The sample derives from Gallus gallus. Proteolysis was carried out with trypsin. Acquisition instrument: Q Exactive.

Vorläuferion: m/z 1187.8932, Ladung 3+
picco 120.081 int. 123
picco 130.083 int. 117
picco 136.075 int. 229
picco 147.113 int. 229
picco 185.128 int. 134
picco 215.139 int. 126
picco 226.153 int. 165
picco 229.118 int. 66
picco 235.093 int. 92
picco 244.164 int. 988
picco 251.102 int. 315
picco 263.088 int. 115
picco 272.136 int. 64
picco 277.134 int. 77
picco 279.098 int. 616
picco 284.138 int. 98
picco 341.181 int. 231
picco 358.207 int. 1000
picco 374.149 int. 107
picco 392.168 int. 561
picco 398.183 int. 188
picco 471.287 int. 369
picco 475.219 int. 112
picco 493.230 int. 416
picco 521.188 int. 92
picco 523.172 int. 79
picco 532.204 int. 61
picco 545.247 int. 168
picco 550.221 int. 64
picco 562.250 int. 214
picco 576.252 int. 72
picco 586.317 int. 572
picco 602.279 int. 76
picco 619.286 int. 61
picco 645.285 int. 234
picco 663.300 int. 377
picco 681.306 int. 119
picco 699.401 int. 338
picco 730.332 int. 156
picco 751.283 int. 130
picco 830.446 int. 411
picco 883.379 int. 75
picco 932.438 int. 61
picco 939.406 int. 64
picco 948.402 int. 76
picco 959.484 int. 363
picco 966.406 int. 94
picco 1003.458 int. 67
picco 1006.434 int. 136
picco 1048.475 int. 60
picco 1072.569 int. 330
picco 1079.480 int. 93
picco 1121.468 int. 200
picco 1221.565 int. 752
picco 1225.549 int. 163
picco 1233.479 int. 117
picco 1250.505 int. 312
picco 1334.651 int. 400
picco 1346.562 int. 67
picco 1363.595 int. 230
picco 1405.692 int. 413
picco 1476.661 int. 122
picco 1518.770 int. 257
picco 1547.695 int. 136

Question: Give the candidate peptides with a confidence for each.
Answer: DYITSTPWNFGQFEDEILAIC(+45.99)LEMLDINPK
ID confidence: almost certain

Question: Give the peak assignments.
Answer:
358.207  y3
244.164  y2
1221.565  y10
279.098  b2
586.317  y5
493.230  b4
1405.692  y12
830.446  y7
1334.651  y11
663.300  b6-H2O
471.287  y4
959.484  y8
699.401  y6
1072.569  y9
251.102  a2
1518.770  y13
341.181  y3-NH3
136.075  immonium Y
147.113  y1
562.250  b5-H2O
398.183  int PWN
545.247  int PWNF
226.153  y2-H2O
1225.549  b10
730.332  int PWNFGQ
185.128  int LA
215.139  int IT
120.081  immonium F
681.306  b6
263.088  int IC(+45.99)
475.219  b4-H2O
284.138  int PW
235.093  int IC(+45.99)-CO
521.188  int FEDE
523.172  int C(+45.99)LEM
602.279  y10-H2O++
229.118  int LD

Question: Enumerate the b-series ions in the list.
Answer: b2, b4, b6 and b10.